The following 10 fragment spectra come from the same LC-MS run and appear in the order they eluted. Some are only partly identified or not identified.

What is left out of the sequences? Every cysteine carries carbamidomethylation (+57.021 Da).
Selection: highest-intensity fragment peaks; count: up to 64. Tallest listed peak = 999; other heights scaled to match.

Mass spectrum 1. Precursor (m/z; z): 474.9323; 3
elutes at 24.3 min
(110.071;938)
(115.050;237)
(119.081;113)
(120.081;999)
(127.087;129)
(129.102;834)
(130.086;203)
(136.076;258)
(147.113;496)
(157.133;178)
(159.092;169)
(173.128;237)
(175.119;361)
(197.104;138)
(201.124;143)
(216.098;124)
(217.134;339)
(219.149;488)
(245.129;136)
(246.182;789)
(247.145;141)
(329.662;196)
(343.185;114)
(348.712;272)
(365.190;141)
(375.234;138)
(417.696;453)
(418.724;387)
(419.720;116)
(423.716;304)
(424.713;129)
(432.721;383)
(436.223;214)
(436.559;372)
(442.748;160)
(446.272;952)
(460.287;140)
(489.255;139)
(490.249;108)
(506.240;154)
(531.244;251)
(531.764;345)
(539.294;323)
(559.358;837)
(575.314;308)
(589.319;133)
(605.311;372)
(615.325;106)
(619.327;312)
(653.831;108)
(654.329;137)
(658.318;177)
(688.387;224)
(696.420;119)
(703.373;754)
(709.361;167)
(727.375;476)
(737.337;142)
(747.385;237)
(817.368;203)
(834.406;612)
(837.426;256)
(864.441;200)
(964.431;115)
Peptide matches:
  GRPLDTSHIASIR (prob. 99%)
Source protein: 5-oxoprolinase (Oplah, Q8K010)
Protein positions: 66-78
Identified fragments: 110.071 is immonium H, 175.119 is y1, 197.104 is b2-NH3, 348.712 is y6(2+), 375.234 is y3, 423.716 is b8-H2O(2+), 432.721 is b8(2+), 442.748 is y8(2+), 446.272 is y4, 489.255 is b9(2+), 539.294 is b5, 559.358 is y5, 696.420 is y6, 709.361 is b7-H2O, 727.375 is b7, 864.441 is b8

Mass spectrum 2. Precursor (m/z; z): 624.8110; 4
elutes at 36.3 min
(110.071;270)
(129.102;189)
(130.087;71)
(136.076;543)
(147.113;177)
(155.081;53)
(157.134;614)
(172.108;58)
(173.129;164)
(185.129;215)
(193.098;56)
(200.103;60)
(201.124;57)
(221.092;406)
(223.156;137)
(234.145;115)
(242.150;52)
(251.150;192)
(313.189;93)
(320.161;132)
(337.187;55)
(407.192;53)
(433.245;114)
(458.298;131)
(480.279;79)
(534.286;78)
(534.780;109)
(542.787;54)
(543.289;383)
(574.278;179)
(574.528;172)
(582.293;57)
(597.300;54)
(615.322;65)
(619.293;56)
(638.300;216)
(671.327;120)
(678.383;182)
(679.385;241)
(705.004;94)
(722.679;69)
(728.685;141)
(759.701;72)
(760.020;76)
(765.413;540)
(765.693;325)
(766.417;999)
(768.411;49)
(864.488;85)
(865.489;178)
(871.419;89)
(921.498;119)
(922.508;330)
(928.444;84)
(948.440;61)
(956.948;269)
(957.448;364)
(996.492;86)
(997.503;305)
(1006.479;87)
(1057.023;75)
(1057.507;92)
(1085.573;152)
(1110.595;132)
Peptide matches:
  ALQATVGNSYKCNTEEHIFVSK (prob. 90%)
Source protein: Lysosome-associated membrane glycoprotein 1 (Lamp1, P11438)
Protein positions: 316-337
Identified fragments: 110.071 is immonium H, 129.102 is y1-H2O, 130.087 is y1-NH3, 136.076 is immonium Y, 147.113 is y1, 157.134 is a2, 185.129 is b2, 234.145 is y2, 313.189 is b3, 480.279 is y4, 619.293 is y15(3+), 638.300 is y16(3+), 671.327 is y17(3+), 705.004 is y18(3+), 728.685 is y19(3+), 871.419 is y14(2+), 928.444 is y15(2+), 948.440 is y16-NH3(2+), 956.948 is y16(2+), 957.448 is y16(2+) isotope, 1006.479 is y17(2+), 1057.023 is y18(2+)

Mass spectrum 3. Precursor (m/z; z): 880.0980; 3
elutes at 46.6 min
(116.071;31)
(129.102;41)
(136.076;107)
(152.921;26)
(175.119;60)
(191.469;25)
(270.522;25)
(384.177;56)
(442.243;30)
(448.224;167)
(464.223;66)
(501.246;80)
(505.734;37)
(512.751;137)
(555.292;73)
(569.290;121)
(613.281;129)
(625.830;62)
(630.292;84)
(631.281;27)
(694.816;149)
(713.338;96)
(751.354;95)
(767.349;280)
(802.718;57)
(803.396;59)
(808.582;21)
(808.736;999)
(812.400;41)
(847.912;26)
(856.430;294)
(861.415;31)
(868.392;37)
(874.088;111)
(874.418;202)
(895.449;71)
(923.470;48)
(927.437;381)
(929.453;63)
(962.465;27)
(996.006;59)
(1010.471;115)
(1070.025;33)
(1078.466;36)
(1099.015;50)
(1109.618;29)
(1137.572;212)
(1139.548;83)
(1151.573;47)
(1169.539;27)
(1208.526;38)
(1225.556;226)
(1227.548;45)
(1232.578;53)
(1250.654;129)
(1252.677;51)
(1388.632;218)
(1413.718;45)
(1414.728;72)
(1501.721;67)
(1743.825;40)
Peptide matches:
  VDARPCIDPLLYSQDKHEYYR (prob. 99%)
Source protein: GDP-fucose protein O-fucosyltransferase 2 (Pofut2, Q8VHI3)
Protein positions: 156-176
Identified fragments: 136.076 is immonium Y, 175.119 is y1, 384.177 is y5(2+), 442.243 is b4, 448.224 is y6(2+), 464.223 is b8(2+), 501.246 is y3, 505.734 is y7(2+), 512.751 is b9(2+), 569.290 is b10(2+), 613.281 is y9(2+), 625.830 is b11(2+), 630.292 is y4, 694.816 is y10(2+), 751.354 is y11(2+), 767.349 is y5, 808.736 is y19(3+), 812.400 is b7, 847.912 is y13-NH3(2+), 856.430 is y13(2+), 874.088 is prec-H2O(3+), 874.418 is prec-NH3(3+), 895.449 is y6, 927.437 is b8, 996.006 is b17-H2O(2+), 1010.471 is y7, 1099.015 is y17(2+), 1137.572 is b10, 1208.526 is y9-NH3, 1225.556 is y9, 1232.578 is b20(2+), 1250.654 is b11, 1388.632 is y10, 1413.718 is b12, 1414.728 is b12 isotope, 1501.721 is y11, 1743.825 is b15

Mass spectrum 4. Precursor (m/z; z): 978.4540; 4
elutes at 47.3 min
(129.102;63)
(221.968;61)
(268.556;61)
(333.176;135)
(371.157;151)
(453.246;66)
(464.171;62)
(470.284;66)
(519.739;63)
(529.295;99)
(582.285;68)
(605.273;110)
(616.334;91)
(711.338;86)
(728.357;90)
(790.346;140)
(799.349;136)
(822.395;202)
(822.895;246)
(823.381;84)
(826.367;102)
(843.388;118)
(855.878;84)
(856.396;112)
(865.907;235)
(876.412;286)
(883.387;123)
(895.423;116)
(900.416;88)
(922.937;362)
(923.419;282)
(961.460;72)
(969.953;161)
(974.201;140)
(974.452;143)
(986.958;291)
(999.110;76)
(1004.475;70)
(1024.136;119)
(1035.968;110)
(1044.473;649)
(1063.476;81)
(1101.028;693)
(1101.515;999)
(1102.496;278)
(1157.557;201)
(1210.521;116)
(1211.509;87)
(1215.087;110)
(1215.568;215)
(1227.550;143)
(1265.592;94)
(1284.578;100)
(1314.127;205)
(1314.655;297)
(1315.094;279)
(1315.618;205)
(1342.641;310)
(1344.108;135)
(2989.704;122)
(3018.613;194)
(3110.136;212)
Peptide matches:
  QNKVEEDGPTEGPTDILDQNSPQCEDREISPVGEK (prob. 99%)
Source protein: Leucine-rich repeat flightless-interacting protein 1 (Lrrfip1, Q3UZ39)
Protein positions: 629-663
Identified fragments: 129.102 is y1-H2O, 333.176 is y3, 371.157 is internal DGPT, 453.246 is b4-NH3, 529.295 is y5, 582.285 is b5-NH3, 605.273 is b11-H2O(2+), 616.334 is y6, 711.338 is b6-NH3, 728.357 is b6, 790.346 is b15-H2O(2+), 799.349 is b15(2+), 822.395 is y14(2+), 822.895 is y14(2+) isotope, 826.367 is b7-NH3, 843.388 is b7, 855.878 is b16(2+), 865.907 is y15(2+), 876.412 is y23(3+), 883.387 is b8-NH3, 895.423 is y24(3+), 900.416 is b8, 922.937 is y16(2+), 969.953 is b18(2+), 974.201 is prec-NH3(4+), 974.452 is prec-NH3(4+) isotope, 986.958 is y17(2+), 1004.475 is y27(3+), 1035.968 is y18-NH3(2+), 1044.473 is y18(2+), 1101.028 is y19(2+), 1157.557 is y20(2+), 1210.521 is b11-NH3, 1215.087 is y21(2+), 1227.550 is b11, 1265.592 is y22(2+), 1284.578 is b12, 1314.127 is y23(2+), 1342.641 is y24(2+)

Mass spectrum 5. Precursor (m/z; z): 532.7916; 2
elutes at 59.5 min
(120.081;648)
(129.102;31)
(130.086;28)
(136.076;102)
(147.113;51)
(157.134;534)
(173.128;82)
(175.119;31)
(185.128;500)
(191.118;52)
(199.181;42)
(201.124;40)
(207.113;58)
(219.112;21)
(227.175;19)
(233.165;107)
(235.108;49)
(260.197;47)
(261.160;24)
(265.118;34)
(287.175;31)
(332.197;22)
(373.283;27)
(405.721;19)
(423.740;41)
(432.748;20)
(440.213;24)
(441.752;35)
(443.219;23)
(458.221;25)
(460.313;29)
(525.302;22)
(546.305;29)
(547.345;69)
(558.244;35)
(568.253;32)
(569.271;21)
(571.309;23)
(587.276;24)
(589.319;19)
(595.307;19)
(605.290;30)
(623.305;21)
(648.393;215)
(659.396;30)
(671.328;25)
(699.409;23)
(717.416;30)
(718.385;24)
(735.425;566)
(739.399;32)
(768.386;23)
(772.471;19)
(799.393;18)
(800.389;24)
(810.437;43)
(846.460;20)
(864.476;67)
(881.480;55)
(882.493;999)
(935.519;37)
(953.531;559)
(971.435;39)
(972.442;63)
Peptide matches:
  EYILWAAAK (prob. 90%)
Source protein: Phosphatidylinositol 4-kinase alpha (Pi4ka, E9Q3L2)
Protein positions: 1674-1682
Identified fragments: 129.102 is y1-H2O, 130.086 is y1-NH3, 136.076 is immonium Y, 147.113 is y1, 201.124 is y2-NH3, 265.118 is a2, 546.305 is y5, 659.396 is y6, 772.471 is y7, 935.519 is y8
Likely co-fragmented peptide: FLSLYGDQLDMHR (3+), giving 175.119 is y1, 261.160 is b2, 443.219 is y3, 558.244 is y4, 671.328 is y5, 799.393 is y6, 971.435 is y8

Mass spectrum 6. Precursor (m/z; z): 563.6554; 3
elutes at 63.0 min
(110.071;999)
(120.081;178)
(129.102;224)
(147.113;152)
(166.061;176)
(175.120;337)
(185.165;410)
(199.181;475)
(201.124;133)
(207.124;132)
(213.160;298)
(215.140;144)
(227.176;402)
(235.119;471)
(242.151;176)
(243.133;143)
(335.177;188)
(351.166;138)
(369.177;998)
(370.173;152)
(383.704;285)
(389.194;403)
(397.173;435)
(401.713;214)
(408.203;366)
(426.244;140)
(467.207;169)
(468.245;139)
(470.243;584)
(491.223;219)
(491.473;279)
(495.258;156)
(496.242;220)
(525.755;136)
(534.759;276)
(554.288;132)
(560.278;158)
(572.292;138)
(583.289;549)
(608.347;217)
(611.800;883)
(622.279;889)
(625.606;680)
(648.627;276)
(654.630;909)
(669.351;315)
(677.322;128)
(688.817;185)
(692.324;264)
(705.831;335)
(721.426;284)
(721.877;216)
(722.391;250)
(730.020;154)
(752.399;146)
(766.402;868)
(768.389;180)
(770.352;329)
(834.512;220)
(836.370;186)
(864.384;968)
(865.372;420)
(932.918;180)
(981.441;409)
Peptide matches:
  IQNVILELPPPHYR (prob. 90%)
Source protein: Rho GTPase-activating protein 31 (Arhgap31, A6X8Z5)
Protein positions: 131-144
Identified fragments: 110.071 is immonium H, 175.120 is y1, 242.151 is b2, 335.177 is y5(2+), 383.704 is y6(2+), 554.288 is y4-H2O, 572.292 is y4, 669.351 is y5, 766.402 is y6

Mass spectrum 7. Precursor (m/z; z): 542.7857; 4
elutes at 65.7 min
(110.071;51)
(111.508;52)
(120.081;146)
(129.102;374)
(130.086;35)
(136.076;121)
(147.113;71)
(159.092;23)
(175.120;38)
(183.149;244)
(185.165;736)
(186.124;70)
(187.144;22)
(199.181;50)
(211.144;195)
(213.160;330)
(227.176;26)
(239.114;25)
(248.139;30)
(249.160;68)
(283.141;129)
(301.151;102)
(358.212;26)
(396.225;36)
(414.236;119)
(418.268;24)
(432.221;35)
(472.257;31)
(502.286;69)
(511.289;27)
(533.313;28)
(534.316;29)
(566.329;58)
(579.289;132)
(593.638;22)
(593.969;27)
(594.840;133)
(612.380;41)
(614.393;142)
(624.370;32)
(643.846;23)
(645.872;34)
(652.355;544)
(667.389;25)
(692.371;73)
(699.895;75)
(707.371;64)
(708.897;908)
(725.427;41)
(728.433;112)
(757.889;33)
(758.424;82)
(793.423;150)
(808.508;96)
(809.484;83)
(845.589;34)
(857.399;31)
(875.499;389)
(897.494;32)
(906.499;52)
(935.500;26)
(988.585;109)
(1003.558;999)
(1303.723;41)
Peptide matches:
  IYIHSYNTAAVFHELVYK (prob. 60%)
  another sequence or form (prob. 40%)
Identified fragments: 110.071 is immonium H, 120.081 is immonium F, 129.102 is y1-H2O, 130.086 is y1-NH3, 136.076 is immonium Y, 147.113 is y1, 249.160 is a2, 593.638 is y15(3+), 593.969 is y15(3+) isotope, 935.500 is y7

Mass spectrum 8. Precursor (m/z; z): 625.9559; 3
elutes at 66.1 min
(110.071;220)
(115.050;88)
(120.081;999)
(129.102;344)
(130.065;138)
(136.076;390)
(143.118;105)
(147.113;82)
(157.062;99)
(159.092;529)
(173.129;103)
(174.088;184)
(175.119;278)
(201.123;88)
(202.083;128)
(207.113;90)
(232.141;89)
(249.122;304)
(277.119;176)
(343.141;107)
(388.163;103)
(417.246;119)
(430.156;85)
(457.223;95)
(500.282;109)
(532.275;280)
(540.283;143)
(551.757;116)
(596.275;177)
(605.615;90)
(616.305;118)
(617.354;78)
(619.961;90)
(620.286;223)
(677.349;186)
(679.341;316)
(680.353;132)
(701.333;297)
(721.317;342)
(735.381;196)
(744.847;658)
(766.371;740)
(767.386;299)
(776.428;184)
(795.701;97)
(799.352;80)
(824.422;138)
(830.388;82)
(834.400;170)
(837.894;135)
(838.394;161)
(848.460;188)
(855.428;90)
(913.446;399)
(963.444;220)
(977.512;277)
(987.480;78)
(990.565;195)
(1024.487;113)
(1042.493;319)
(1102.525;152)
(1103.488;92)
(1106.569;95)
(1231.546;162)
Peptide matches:
  NSWSGIEDYFHHLDR (prob. 99%)
Source protein: Protein Aster-A (Gramd1a, Q8VEF1)
Protein positions: 516-530
Identified fragments: 110.071 is immonium H, 120.081 is immonium F, 136.076 is immonium Y, 159.092 is immonium W, 174.088 is a2, 175.119 is y1, 202.083 is b2, 388.163 is b3, 540.283 is y4, 551.757 is y8(2+), 677.349 is y5, 701.333 is y11(2+), 744.847 is y12(2+), 824.422 is y6, 837.894 is y13(2+), 838.394 is y13(2+) isotope, 987.480 is y7, 1231.546 is y9

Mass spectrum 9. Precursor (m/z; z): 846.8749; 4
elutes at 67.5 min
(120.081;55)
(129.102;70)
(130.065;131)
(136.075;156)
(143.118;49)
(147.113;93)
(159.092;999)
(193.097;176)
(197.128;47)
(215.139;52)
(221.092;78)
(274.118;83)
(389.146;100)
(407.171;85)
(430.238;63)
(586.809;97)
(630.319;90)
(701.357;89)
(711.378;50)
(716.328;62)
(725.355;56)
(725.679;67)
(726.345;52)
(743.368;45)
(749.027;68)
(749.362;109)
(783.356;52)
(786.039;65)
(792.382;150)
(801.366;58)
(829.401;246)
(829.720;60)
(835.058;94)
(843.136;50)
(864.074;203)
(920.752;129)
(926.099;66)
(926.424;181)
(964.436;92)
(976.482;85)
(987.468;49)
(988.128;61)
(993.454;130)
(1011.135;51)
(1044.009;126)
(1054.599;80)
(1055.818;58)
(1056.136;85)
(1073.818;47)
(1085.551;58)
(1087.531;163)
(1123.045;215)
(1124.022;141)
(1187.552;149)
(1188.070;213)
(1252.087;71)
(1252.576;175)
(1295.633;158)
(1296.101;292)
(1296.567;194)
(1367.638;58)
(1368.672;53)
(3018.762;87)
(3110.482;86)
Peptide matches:
  GYWSDWSEEASGTTYEDRPSRPPSFWYK (prob. 90%)
Source protein: Interleukin-6 receptor subunit beta (Il6st, Q00560)
Protein positions: 306-333
Identified fragments: 120.081 is immonium F, 129.102 is y1-H2O, 136.075 is immonium Y, 147.113 is y1, 159.092 is immonium W, 193.097 is a2, 221.092 is b2, 274.118 is internal WS, 389.146 is internal WSD, 407.171 is b3, 725.355 is y18(3+), 749.027 is y19(3+), 749.362 is y19(3+) isotope, 835.058 is y21(3+), 864.074 is y22(3+), 926.099 is y23(3+), 964.436 is y24(3+), 993.454 is y25(3+), 1044.009 is y17(2+), 1087.531 is y18(2+), 1123.045 is y19(2+), 1187.552 is y20(2+), 1252.087 is y21(2+)

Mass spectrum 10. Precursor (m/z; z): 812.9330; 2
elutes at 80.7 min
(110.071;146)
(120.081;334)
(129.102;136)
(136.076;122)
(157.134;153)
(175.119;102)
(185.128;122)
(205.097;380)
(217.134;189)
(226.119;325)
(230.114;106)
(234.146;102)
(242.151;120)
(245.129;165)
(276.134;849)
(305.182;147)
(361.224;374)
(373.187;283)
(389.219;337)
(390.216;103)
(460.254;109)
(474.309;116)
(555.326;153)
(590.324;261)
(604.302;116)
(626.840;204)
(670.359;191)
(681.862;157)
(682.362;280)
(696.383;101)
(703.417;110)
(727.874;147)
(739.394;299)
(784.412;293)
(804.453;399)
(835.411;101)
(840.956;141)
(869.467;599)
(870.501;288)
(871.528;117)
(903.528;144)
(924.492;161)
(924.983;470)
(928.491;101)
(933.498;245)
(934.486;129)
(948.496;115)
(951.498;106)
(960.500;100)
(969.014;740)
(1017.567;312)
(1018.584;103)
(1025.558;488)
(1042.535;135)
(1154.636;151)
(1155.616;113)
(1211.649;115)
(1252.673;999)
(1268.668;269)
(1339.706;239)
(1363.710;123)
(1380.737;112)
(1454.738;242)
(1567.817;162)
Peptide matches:
  FPQPLNMLEHLASK (prob. 99%)
Source protein: Neutral alpha-glucosidase AB (Ganab, Q8BHN3)
Protein positions: 446-459
Identified fragments: 110.071 is immonium H, 120.081 is immonium F, 129.102 is y1-H2O, 217.134 is a2, 234.146 is y2, 245.129 is b2, 305.182 is y3, 373.187 is b3, 555.326 is y5, 604.302 is b10(2+), 626.840 is y11(2+), 681.862 is y12-H2O(2+), 682.362 is y12-NH3(2+), 739.394 is y13(2+), 928.491 is y8, 1042.535 is y9, 1155.616 is y10, 1252.673 is y11, 1363.710 is y12-NH3, 1380.737 is y12

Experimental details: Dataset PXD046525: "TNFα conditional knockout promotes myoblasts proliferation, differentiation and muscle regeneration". Sample: Mus musculus. Conditions of this sample: material: primary myoblasts; genotype: floxed control (Tnf flox); time: 2 days differentiation; extract: cytoplasmic protein fraction. Proteolysis was carried out with trypsin. Data were collected with HCD fragmentation on Orbitrap Exploris 480.